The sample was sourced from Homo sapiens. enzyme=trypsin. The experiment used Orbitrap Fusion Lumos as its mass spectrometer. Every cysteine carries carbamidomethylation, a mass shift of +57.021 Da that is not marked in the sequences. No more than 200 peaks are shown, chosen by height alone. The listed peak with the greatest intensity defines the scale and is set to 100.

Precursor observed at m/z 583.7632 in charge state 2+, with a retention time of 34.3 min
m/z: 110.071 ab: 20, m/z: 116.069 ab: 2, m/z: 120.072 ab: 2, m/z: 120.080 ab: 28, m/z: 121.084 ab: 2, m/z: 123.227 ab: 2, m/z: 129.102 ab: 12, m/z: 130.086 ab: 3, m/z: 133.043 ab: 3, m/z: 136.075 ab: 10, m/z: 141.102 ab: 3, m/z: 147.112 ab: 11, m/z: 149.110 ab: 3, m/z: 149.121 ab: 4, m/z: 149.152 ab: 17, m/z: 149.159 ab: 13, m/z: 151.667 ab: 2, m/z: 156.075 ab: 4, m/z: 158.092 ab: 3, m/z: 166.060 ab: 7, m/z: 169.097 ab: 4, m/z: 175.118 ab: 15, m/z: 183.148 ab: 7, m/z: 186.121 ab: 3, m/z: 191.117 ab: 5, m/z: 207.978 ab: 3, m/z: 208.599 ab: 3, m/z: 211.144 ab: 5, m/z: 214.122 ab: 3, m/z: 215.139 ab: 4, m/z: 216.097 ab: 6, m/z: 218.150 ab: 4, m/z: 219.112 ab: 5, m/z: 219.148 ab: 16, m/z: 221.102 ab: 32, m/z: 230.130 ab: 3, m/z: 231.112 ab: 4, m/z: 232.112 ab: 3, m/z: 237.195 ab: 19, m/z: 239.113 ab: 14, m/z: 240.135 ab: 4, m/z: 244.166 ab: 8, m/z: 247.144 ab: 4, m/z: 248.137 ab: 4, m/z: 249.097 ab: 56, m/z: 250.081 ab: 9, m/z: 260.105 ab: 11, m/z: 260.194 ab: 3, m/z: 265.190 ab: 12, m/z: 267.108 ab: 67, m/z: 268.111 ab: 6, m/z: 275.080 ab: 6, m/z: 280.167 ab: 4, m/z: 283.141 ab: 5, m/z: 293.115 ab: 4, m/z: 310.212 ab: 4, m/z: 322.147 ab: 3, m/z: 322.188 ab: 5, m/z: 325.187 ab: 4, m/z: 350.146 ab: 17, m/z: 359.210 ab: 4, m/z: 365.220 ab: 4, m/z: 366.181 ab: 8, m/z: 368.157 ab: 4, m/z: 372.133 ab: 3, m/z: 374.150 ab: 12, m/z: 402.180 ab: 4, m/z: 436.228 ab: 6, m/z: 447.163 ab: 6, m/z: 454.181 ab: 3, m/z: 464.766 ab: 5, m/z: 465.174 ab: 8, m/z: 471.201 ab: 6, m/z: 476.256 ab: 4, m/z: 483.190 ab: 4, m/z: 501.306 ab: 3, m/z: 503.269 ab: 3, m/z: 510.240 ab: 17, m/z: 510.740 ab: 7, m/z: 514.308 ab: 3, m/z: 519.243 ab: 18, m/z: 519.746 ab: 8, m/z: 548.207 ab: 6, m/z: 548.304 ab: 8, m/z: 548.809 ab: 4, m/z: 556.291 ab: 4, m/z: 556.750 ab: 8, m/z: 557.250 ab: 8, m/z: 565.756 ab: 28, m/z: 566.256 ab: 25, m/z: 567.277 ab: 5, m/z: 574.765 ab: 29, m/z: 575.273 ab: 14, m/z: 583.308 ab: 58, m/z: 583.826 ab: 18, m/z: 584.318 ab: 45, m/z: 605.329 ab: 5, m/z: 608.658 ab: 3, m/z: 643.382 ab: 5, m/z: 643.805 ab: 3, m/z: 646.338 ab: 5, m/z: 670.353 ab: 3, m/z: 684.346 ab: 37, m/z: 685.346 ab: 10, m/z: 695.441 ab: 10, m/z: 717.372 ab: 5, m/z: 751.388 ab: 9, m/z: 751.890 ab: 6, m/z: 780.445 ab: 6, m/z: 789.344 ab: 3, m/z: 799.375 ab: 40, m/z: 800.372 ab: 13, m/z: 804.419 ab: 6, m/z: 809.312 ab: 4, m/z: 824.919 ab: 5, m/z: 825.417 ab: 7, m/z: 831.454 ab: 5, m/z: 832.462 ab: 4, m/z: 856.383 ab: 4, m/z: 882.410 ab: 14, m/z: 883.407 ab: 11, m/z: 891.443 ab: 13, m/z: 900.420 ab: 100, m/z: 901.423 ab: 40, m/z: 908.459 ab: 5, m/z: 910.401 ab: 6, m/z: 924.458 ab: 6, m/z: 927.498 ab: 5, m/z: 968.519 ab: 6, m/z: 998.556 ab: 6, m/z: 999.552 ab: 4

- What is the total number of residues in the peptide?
  It contains 9 residues.

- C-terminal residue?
  Arginine, i.e. R.

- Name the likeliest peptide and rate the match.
  EHTDTFNFR [confident, 99%]

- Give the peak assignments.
  y7	900.420
b2	267.108
b2-H2O	249.097
y6	799.375
y7 isotope	901.423
y5	684.346
precursor-H2O 2+	574.765
imm F	120.080
imm H	110.071
y8 2+	519.243
b3-H2O	350.146
y8-H2O 2+	510.240
y1	175.118
y7-H2O	882.410
a2	239.113
y6 isotope	800.372
y7-H2O isotope	883.407
y5 isotope	685.346
y8 2+ isotope	519.746
b4-H2O	465.174
y8-H2O 2+ isotope	510.740
b2 isotope	268.111
y3	436.228
y2	322.188
b3	368.157
y1-NH3	158.092
imm F isotope	121.084